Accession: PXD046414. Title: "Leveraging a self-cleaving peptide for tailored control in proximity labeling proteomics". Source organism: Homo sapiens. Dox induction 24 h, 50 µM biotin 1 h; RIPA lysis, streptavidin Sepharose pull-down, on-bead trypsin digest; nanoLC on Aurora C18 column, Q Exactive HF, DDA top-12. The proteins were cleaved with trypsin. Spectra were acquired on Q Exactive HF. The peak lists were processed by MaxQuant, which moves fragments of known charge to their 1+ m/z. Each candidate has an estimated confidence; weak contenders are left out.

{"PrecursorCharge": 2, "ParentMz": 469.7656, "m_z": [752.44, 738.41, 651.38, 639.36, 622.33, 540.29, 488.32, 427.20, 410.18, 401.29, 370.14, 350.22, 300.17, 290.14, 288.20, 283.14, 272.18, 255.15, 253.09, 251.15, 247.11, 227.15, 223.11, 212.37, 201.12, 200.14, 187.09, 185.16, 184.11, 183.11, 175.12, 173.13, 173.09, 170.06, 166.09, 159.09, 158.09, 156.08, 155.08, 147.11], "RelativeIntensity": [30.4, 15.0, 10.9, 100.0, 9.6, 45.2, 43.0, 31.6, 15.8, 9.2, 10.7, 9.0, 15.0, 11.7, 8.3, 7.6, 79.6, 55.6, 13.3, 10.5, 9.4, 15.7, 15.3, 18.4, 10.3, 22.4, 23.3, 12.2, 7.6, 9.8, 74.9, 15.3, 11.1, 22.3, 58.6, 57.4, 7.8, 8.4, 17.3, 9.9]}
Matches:
1) WIVLHDR | 99%
Calculated mass: 937.5134 Da; Matched intensity: 53%; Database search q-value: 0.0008; Protein's organism: Homo sapiens; Stretches of unproven order: none
Fragment ions: 175.12 = y1 | 290.14 = y2 | 427.20 = y3 | 540.29 = y4 | 639.36 = y5 | 752.44 = y6 | 300.17 = b2 | 158.09 = y1-17 | 410.18 = y3-17 | 622.33 = y5-17 | 272.18 = a2 | 251.15 = int. LH | 253.09 = int. HD | 350.22 = int. VLH | 159.09 = W immonium